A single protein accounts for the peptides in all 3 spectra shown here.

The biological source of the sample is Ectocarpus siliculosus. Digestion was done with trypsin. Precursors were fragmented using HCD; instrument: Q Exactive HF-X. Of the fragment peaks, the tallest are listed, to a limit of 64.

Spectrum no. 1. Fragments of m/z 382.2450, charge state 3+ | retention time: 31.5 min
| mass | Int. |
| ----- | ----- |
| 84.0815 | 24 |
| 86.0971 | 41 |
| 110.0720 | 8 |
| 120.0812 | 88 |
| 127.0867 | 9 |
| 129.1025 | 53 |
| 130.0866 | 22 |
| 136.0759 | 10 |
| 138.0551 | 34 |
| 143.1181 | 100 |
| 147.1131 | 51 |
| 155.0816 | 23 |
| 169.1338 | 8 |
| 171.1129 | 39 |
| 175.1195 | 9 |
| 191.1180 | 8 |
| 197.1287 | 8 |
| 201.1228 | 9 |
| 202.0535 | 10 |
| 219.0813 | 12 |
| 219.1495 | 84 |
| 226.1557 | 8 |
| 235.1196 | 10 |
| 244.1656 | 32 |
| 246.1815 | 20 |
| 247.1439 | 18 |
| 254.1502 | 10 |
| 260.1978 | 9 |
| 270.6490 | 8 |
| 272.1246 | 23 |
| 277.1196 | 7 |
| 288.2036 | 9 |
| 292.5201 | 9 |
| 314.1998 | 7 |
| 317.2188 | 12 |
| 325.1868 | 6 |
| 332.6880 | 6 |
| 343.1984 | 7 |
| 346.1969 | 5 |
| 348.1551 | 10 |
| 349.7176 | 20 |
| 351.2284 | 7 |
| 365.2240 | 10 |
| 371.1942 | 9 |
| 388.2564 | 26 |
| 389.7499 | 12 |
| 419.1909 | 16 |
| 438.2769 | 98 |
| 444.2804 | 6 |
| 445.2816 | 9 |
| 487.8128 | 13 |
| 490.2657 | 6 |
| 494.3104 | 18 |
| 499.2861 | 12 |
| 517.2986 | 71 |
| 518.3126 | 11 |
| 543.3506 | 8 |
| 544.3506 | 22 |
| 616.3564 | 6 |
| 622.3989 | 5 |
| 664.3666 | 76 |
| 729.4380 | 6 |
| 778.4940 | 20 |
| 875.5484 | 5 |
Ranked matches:
- GIVPGVKPHLK (confidence 99%)
Fragment assignments:
84.0815: Imm-K-NH3
86.0971: Imm-L/I
110.0720: Imm-H
129.1025: y1-H2O
130.0866: y1-NH3
143.1181: a2
147.1131: y1
171.1129: b2
254.1502: internal VPG
260.1978: y2
292.5201: y8³⁺
389.7499: y7²⁺
438.2769: y8²⁺
487.8128: y9²⁺
494.3104: y4
544.3506: y10²⁺
616.3564: internal PGVKPH
622.3989: y5
778.4940: y7
875.5484: y8
Likely also present: VFEAAVK (2+, m/z 382.22): y2 246.1815, b2 247.1439, y3 317.2188, y4 388.2564, y5 517.2986, y6 664.3666

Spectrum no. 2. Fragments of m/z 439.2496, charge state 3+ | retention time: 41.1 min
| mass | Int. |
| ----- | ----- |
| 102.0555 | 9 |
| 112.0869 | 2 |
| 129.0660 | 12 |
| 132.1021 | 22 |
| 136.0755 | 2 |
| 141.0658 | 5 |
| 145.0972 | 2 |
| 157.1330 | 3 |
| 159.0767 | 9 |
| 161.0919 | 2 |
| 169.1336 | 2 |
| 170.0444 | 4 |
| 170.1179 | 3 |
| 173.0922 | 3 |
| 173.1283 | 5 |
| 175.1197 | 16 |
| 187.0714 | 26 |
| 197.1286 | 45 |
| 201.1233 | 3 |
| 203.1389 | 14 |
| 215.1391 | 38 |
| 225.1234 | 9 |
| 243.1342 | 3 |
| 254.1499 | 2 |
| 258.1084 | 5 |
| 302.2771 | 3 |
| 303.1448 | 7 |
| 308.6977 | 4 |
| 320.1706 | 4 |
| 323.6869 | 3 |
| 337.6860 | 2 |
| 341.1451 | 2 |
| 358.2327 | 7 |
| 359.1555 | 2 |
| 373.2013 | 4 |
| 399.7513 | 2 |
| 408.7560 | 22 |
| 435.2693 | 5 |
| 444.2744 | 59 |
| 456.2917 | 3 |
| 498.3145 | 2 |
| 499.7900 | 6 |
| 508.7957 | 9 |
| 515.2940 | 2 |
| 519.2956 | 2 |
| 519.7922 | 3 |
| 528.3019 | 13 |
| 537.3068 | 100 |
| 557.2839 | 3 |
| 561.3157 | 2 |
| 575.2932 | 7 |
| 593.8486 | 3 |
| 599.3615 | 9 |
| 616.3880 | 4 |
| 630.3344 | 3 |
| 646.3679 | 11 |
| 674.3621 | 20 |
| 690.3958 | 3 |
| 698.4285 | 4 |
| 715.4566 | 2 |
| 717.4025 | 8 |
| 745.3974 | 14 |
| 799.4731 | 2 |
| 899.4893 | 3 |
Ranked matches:
- EIGEATVTALRR (confidence 99%)
Fragment assignments:
102.0555: a1
112.0869: Imm-R-NH3
145.0972: internal AT-CO
159.0767: internal GE-CO
173.0922: internal AT
173.1283: internal TV-CO
175.1197: y1
187.0714: internal GE
201.1233: internal TV
215.1391: a2
225.1234: b2-H2O
243.1342: b2
258.1084: internal GEA
308.6977: y5²⁺
358.2327: y6²⁺
359.1555: internal GEAT
399.7513: y7-H2O²⁺
408.7560: y7²⁺
435.2693: y8-H2O²⁺
444.2744: y8²⁺
498.3145: y4-NH3
499.7900: y9-H2O²⁺
508.7957: y9²⁺
528.3019: y10-H2O²⁺
537.3068: y10²⁺
593.8486: y11²⁺
599.3615: y5-NH3
616.3880: y5
698.4285: y6-NH3
715.4566: y6
799.4731: y7-NH3

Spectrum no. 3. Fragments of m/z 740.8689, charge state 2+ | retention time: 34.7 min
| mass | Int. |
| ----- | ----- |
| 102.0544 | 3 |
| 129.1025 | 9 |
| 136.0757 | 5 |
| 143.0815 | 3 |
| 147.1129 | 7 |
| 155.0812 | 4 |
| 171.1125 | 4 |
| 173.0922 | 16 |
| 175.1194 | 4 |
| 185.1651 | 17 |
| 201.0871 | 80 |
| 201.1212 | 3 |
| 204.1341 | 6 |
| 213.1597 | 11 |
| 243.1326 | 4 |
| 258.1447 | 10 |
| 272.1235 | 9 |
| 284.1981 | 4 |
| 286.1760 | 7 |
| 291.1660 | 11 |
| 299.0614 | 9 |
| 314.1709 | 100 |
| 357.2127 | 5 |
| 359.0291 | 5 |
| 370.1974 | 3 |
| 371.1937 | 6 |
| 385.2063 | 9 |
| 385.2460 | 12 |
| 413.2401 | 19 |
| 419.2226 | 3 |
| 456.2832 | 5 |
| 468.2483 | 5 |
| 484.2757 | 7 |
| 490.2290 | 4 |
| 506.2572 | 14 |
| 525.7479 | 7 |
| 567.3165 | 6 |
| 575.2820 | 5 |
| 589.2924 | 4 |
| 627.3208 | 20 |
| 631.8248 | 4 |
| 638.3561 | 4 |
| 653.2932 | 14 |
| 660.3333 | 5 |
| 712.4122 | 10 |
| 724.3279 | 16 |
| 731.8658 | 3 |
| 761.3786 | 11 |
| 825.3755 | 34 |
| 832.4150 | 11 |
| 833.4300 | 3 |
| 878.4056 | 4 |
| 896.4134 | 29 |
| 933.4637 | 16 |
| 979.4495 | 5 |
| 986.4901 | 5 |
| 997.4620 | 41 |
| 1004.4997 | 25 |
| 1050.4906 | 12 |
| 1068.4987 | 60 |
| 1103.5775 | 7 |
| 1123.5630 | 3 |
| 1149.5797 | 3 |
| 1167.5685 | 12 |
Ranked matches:
- AELVATATAM[Oxidation]SQSGK (confidence 99%)
Fragment assignments:
102.0544: Imm-E
129.1025: y1-H2O
147.1129: y1
171.1125: internal VA
173.0922: a2
185.1651: internal LV-CO
201.0871: b2
204.1341: y2
213.1597: internal LV
243.1326: internal EL
284.1981: internal LVA
286.1760: a3
291.1660: y3
314.1709: b3
385.2460: a4
413.2401: b4
419.2226: y4
456.2832: a5
484.2757: b5
490.2290: y10-H2O²⁺
506.2572: y5
525.7479: y11-H2O²⁺
567.3165: b6-H2O
575.2820: y12-H2O²⁺
589.2924: y6-CH4SO
631.8248: y13-H2O²⁺
638.3561: b7-H2O
653.2932: y6
660.3333: y7-CH4SO
724.3279: y7
731.8658: precursor-H2O²⁺
761.3786: y8-CH4SO
825.3755: y8
832.4150: y9-CH4SO
878.4056: y9-H2O
896.4134: y9
933.4637: y10-CH4SO
979.4495: y10-H2O
997.4620: y10
1004.4997: y11-CH4SO
1050.4906: y11-H2O
1068.4987: y11
1167.5685: y12

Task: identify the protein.
fructose-bisphosphate aldolase (FBA1, D7FPZ7).

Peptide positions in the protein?
AELVATATAMSQSGK (69-83), GIVPGVKPHLK (156-166), EIGEATVTALRR (304-315).

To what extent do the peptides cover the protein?
Sequence coverage is 9% (38 of 413 residues).